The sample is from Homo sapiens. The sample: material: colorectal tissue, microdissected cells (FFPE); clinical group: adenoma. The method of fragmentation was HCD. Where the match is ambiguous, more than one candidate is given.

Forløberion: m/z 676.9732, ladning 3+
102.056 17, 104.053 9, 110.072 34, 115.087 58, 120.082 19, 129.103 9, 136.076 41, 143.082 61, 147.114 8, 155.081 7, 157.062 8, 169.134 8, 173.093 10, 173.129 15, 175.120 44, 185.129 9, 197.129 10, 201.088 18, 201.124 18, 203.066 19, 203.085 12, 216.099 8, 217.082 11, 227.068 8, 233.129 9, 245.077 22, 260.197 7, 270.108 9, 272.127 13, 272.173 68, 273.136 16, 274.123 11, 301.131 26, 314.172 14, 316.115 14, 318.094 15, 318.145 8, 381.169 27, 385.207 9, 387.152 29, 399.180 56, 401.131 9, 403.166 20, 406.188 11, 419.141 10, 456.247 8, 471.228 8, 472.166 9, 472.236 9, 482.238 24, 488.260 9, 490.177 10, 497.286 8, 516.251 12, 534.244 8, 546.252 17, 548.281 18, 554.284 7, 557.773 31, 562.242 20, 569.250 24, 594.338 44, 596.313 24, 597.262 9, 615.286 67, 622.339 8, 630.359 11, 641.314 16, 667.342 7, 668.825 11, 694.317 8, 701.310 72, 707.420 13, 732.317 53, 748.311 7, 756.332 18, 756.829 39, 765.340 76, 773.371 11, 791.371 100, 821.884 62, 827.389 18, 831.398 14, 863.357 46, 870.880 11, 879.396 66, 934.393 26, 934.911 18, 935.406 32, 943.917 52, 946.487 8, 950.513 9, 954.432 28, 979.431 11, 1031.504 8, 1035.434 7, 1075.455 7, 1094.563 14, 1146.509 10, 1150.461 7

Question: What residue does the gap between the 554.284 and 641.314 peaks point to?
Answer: Measured gap 87.030 versus residue mass 87.032: a match to serine (S).

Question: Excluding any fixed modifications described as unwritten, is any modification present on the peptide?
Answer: No reportable modification.

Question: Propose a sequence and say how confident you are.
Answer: AAEDIQGDDRWMSQHNR
Match confidence: 99%

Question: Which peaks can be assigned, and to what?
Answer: Imm-E 102.06, Imm-M 104.05, Imm-H 110.07, a2 115.09, b2 143.08, y1 175.12, b3 272.13, AED internal 316.12, b4 387.15, y4 554.28, y8++ 557.77, y9++ 615.29, y5 641.31, y11++ 701.31, y12-H2O++ 756.33, y12-NH3++ 756.83, y12++ 765.34, y13++ 821.88, b15++ 870.88, y14++ 879.40, y15-H2O++ 934.91, y15-NH3++ 935.41, y15++ 943.92, y16++ 979.43

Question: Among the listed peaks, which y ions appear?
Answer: y1, y4, y5, y8, y9, y11, y12, y13, y14, y15 and y16.

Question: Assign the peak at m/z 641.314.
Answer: Identity of m/z 641.314: y5 - the last 5 residues (SQHNR), charge 1+.

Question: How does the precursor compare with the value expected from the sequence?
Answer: Expected m/z 676.9695; deviation +5.4 ppm.

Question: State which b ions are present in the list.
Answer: b2, b3, b4 and b15.